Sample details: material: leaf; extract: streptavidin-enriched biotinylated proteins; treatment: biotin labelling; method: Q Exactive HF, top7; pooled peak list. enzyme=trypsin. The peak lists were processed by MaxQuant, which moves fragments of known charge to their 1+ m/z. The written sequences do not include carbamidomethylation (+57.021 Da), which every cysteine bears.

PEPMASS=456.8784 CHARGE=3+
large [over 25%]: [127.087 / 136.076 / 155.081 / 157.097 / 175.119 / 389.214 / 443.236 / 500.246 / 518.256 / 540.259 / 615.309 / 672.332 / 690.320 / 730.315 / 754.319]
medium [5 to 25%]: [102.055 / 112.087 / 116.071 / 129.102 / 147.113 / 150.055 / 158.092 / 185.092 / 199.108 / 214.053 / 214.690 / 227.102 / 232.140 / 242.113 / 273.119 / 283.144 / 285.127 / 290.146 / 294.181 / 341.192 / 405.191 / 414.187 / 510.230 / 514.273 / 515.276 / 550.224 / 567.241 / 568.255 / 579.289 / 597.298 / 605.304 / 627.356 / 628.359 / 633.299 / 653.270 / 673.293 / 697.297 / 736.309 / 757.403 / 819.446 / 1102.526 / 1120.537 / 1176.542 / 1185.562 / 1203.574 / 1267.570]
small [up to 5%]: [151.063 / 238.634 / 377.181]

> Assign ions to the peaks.
102.06 imm E, 112.09 imm R-NH3, 127.09 internal GP-CO, 136.08 imm Y, 155.08 internal GP, 158.09 y1-NH3, 175.12 y1, 185.09 b2-CH4SO, 199.11 internal PE-CO, 227.10 internal PE, 273.12 y2-NH3, 290.15 y2, 341.19 b3-CH4SO, 389.21 y3, 405.19 b3, 500.25 y4-H2O, 518.26 y4, 540.26 a4, 568.26 b4, 597.30 y5-H2O, 615.31 y5, 633.30 b5-CH4SO, 672.33 y6, 690.32 b6-CH4SO, 697.30 b5, 736.31 b6-H2O, 754.32 b6, 1102.53 y9-H2O, 1120.54 y9, 1203.57 y10-CH4SO, 1267.57 y10

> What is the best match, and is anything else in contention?
TM(ox)RYEGPEVDR
Estimated probability: 0.99

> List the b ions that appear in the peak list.
b3, b4, b5 and b6.

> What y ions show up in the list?
y1, y2, y3, y4, y5, y6, y9 and y10.

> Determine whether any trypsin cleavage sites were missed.
1 altogether: after R3.

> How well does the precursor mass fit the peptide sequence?
The deviation from the calculated m/z of 456.8786 is -0.4 ppm.